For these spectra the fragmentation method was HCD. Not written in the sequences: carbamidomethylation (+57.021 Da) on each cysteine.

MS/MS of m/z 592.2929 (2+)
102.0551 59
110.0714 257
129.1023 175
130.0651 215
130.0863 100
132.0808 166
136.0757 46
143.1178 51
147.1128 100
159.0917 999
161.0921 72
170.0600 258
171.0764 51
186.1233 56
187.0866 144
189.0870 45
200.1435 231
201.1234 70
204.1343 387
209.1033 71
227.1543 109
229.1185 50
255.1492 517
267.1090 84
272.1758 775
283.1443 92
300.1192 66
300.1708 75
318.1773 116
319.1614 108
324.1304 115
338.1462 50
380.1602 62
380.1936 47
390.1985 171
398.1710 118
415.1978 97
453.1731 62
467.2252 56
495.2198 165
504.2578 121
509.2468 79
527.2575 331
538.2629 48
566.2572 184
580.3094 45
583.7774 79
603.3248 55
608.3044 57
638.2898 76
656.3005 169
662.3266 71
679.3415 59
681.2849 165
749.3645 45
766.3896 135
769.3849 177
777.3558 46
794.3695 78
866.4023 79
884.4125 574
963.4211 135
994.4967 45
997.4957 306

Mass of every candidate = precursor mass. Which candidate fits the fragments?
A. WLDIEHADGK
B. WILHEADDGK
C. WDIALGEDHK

A, i.e. WLDIEHADGK. Matching b and y ions: 11 for A, 6 for B and 4 for C.

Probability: 99%
Interpreted peaks: imm(W) = 159.0917; a2+ = 272.1758; y8+ = 884.4125; y2+ = 204.1343; y5+ = 527.2575; y9+ = 997.4957; imm(H) = 110.0714; y7+ = 769.3849; y1-H2O+ = 129.1023; y4+ = 390.1985; y6+ = 656.3005; int. DIEH = 495.2198; int. HAD = 324.1304; y3+ = 319.1614; y1-NH3+ = 130.0863; y1+ = 147.1128; b3+ = 415.1978; int. EH = 267.1090; y8-H2O+ = 866.4023; y5-H2O+ = 509.2468; p-NH3++ = 583.7774; y6-H2O+ = 638.2898; b2+ = 300.1708; int. HA = 209.1033; int. LD-CO = 201.1234; int. EHAD = 453.1731; imm(E) = 102.0551; y2-H2O+ = 186.1233; int. EHA = 338.1462; int. LD = 229.1185; int. IEH = 380.1936